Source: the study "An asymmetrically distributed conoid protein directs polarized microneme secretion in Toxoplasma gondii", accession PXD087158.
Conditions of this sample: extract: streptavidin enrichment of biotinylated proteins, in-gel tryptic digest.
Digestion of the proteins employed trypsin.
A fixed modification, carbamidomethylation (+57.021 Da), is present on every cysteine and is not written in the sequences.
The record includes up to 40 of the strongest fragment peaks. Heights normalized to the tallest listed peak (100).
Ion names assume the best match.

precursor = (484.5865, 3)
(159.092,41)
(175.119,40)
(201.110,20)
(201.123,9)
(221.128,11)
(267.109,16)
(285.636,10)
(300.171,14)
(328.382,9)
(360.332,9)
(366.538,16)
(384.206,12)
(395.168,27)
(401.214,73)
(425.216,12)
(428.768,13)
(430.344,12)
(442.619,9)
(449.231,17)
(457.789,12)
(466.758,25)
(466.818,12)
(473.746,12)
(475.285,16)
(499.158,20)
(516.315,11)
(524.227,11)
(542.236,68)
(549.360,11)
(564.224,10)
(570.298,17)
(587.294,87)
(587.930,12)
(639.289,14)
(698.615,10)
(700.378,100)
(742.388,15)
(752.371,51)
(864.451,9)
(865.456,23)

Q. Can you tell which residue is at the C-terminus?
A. Arginine (R)

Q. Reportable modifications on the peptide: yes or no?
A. No, there is none to report.

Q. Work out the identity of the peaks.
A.
y1 +R: 175.119
y3 +PE: 401.214
y3++: 201.110
y4 +W: 587.294
y5 +L: 700.378
b2 +EH: 267.109
b3 +Q: 395.168
b4 +F: 542.236
b5 +P: 639.289
b6 +I: 752.371
b7 +L: 865.456
y4-NH3++: 285.636
b4-H2O: 524.227
internal LW: 300.171
imm W: 159.092

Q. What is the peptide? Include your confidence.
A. EHQFPILWPER
Probability: 0.99